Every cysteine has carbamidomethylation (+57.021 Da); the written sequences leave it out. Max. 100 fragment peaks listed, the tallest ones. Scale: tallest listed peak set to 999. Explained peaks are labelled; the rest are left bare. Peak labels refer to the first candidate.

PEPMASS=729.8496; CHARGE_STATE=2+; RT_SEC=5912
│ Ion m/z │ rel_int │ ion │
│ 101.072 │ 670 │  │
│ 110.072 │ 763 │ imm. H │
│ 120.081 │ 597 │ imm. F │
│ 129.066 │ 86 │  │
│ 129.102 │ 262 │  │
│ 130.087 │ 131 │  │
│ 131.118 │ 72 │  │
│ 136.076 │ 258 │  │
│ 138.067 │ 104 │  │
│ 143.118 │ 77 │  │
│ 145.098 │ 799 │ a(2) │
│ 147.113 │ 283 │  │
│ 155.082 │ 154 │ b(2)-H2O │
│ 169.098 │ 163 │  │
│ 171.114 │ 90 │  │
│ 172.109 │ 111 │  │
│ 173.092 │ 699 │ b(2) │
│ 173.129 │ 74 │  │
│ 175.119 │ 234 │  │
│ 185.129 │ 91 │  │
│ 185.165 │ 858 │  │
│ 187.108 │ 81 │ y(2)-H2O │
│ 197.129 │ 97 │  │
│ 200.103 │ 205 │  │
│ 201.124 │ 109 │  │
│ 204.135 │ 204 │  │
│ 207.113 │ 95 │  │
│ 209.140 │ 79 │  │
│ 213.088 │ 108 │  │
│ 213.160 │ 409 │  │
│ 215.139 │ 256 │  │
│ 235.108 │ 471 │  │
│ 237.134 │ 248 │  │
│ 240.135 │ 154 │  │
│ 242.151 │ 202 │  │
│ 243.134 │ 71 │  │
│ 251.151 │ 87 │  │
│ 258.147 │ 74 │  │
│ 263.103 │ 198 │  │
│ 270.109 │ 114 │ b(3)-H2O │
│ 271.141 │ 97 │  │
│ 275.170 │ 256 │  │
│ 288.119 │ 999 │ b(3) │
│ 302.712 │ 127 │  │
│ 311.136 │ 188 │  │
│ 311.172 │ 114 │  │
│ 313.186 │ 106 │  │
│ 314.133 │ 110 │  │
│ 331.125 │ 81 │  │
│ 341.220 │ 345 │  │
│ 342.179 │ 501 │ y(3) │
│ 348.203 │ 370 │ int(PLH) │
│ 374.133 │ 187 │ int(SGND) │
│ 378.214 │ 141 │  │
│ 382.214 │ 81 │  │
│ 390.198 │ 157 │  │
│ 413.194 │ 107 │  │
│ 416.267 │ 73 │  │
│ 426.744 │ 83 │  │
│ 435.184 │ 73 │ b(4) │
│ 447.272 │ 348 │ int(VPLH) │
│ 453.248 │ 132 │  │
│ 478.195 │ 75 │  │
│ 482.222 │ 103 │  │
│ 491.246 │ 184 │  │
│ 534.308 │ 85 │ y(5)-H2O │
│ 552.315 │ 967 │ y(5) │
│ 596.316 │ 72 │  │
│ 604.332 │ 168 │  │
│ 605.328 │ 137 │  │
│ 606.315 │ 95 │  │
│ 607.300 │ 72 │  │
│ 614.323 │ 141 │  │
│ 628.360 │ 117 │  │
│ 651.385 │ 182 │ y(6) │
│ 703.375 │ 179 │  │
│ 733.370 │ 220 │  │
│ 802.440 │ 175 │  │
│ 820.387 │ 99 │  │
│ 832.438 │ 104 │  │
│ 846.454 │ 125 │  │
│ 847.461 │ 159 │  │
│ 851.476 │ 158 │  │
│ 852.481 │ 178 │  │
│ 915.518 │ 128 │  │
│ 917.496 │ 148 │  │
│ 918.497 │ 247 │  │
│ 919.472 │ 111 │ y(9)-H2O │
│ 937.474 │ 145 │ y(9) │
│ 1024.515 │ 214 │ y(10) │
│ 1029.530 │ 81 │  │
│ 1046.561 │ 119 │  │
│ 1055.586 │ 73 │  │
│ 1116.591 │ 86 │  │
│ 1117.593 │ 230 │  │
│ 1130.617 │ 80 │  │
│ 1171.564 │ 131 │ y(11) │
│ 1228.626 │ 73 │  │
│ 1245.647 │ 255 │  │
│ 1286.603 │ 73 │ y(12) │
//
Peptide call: TADFSGNDVPLHVS
Conf.: 0.99
Close rivals: none
Mods: none
Mass error: +4.1 ppm
Share of listed intensity explained: 37%
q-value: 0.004
Cleavage: one end was not made by the enzyme
Residues whose order the peaks leave open: T1-A2, G6-D8, P10-L11, H12-S14

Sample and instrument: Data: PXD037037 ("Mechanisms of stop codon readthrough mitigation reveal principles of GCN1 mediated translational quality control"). The study's record names Caenorhabditis elegans and Homo sapiens. Protein digestion was performed with trypsin. Which instrument and fragmentation? Q Exactive HF and HCD.